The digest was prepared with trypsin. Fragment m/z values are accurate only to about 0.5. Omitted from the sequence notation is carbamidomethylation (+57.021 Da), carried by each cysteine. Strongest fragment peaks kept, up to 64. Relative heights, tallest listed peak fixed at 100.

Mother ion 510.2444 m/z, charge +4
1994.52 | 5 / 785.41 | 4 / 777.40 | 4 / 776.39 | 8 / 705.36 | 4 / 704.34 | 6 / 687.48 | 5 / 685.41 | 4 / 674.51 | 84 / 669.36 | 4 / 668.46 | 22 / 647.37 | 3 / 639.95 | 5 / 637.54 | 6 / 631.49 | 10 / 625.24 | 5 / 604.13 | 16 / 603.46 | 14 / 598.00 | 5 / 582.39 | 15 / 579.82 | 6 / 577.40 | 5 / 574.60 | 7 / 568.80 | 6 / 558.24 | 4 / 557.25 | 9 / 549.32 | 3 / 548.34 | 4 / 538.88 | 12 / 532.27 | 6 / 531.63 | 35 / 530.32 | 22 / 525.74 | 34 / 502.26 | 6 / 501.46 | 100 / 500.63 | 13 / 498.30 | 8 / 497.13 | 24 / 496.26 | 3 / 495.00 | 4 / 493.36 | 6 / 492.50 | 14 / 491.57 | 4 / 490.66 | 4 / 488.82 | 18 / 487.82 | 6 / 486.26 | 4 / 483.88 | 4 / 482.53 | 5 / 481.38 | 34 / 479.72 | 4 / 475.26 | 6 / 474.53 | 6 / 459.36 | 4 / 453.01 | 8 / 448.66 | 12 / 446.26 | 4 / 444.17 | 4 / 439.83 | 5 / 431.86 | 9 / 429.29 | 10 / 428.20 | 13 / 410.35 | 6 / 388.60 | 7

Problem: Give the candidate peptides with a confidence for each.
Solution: QTSEEKGDSDVSQVKEGSK
Reliability: 0.99

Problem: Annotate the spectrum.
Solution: 428.20 is b4-H2O | 431.86 is y8++ | 446.26 is b4 | 481.38 is y9++ | 488.82 is y14+++ | 525.74 is y15-H2O+++ | 531.63 is y15+++ | 538.88 is y10++ | 548.34 is y5 | 557.25 is b5-H2O | 579.82 is b11-H2O++ | 582.39 is y11++ | 637.54 is y18+++ | 639.95 is y12++ | 647.37 is y6 | 668.46 is y13++ | 685.41 is b6-H2O | 687.48 is b13-H2O++

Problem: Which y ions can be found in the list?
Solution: y5, y6, y8, y9, y10, y11, y12, y13, y14, y15 and y18.

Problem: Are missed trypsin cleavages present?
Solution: Missed cleavages: 2; C-terminal to K6 and K15.

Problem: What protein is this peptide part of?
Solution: Uncharacterized protein (A0A8W8NJR2), residues 297 to 315 (shared; other genes: 3).

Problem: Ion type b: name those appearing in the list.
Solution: b4.